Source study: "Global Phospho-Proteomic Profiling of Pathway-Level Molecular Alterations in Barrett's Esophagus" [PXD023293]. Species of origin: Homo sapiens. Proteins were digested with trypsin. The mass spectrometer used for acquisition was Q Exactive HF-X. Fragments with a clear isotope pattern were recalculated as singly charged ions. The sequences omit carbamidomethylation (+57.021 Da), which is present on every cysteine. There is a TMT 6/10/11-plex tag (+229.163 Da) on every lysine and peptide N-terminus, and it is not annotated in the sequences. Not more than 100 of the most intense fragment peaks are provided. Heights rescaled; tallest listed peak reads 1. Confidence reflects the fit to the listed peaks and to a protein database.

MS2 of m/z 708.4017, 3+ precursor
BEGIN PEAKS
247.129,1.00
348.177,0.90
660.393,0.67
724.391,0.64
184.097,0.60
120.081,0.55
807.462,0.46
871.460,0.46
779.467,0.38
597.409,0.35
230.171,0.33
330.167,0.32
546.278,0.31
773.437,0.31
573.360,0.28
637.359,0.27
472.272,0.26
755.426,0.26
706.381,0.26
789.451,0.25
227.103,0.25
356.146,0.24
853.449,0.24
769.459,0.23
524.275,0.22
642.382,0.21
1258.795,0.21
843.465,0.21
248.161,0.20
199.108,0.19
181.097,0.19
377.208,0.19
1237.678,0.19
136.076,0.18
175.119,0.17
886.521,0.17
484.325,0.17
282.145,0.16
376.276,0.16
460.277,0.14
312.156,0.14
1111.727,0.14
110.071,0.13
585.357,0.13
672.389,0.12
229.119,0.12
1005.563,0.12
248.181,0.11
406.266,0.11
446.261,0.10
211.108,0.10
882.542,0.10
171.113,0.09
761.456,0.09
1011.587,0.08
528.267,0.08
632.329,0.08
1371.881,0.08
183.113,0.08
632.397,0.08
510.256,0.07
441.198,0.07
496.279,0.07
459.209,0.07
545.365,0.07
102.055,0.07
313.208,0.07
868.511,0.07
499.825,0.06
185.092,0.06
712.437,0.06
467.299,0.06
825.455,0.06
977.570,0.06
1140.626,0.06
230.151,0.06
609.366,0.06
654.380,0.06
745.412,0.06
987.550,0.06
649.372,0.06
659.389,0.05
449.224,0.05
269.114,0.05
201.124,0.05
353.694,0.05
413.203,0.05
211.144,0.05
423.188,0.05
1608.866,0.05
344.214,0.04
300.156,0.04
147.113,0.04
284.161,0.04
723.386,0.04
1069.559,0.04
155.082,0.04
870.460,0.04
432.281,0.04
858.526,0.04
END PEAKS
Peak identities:
m/z 175.119: y1 +R
m/z 484.325: y4 +PLV
m/z 597.409: y5 +L
m/z 712.437: y6 +D
m/z 769.459: y7 +G
m/z 882.542: y8 +L
m/z 1011.587: y9 +E
m/z 1140.626: y10 +E
m/z 1237.678: y11 +P
m/z 344.214: b1 +N
m/z 472.272: b2 +Q
m/z 585.357: b3 +L
m/z 672.389: b4 +S
m/z 773.437: b5 +T
m/z 886.521: b6 +L
m/z 467.299: y4-NH3
m/z 654.380: b4-H2O
m/z 755.426: b5-H2O
m/z 868.511: b6-H2O
m/z 858.526: a6
m/z 102.055: E immonium
m/z 230.171: tag ion
Candidate: NQLSTLPEELGDLPLVR
Estimated confidence: very strong
Mods: only the fixed ones | Molecular formula: C91[13C]4H160N23[15N]O30 | Explained intensity: 19% | Bonds covered: 14 of 16 | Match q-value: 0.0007 | Protein's organism: Homo sapiens | Observed mass: 2122.183 Da | Residues the ladder does not order: P14-V16